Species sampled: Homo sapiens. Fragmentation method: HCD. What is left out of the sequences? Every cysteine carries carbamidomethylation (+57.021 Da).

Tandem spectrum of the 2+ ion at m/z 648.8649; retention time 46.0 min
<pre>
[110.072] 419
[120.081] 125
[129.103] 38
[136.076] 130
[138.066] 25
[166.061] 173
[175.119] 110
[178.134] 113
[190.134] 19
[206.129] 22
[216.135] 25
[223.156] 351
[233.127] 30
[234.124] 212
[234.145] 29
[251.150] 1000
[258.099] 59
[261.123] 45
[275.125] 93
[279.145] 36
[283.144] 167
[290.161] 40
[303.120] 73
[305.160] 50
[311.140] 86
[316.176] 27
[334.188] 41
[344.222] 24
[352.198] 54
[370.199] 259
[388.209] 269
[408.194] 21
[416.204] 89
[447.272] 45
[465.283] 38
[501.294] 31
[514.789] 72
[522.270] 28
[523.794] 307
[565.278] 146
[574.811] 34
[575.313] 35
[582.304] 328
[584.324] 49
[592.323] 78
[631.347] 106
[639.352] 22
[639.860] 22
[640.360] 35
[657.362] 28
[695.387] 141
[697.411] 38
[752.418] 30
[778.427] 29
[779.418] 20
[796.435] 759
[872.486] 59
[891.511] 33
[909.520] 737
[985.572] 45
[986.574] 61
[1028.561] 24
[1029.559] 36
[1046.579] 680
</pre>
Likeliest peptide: LHHLTIPYFR (prob. 99%)
Modified residues: none
Molecular formula: C63H93N17O13
Cleavages seen: 7 of 9
Source protein: Alpha-1-antichymotrypsin (SERPINA3, P01011)
Taxon: Homo sapiens
Measured neutral mass: 1295.715 Da
Ion assignments:
<pre>
[110.072] 419 H immonium
[120.081] 125 F immonium
[129.103] 38 ?
[136.076] 130 Y immonium
[138.066] 25 ?
[166.061] 173 ?
[175.119] 110 y1
[178.134] 113 ?
[190.134] 19 ?
[206.129] 22 ?
[216.135] 25 ?
[223.156] 351 a2
[233.127] 30 internal PY-CO
[234.124] 212 ?
[234.145] 29 ?
[251.150] 1000 b2
[258.099] 59 ?
[261.123] 45 internal PY
[275.125] 93 internal HH
[279.145] 36 ?
[283.144] 167 internal YF-CO
[290.161] 40 ?
[303.120] 73 ?
[305.160] 50 y2-NH3
[311.140] 86 internal YF
[316.176] 27 ?
[334.188] 41 internal HLT-H2O
[344.222] 24 ?
[352.198] 54 internal HLT
[370.199] 259 b3-H2O
[388.209] 269 b3
[408.194] 21 internal PYF
[416.204] 89 ?
[447.272] 45 ?
[465.283] 38 internal HLTI
[501.294] 31 b4
[514.789] 72 y8-H2O^2+
[522.270] 28 ?
[523.794] 307 y8^2+
[565.278] 146 y4-NH3
[574.811] 34 ?
[575.313] 35 ?
[582.304] 328 y4
[584.324] 49 ?
[592.323] 78 y9^2+
[631.347] 106 ?
[639.352] 22 ?
[639.860] 22 precursor-H2O^2+
[640.360] 35 precursor-H2O^2+ isotope
[657.362] 28 ?
[695.387] 141 y5
[697.411] 38 b6-H2O
[752.418] 30 ?
[778.427] 29 y6-H2O
[779.418] 20 ?
[796.435] 759 y6
[872.486] 59 ?
[891.511] 33 y7-H2O
[909.520] 737 y7
[985.572] 45 ?
[986.574] 61 ?
[1028.561] 24 y8-H2O
[1029.559] 36 y8-NH3
[1046.579] 680 y8
</pre>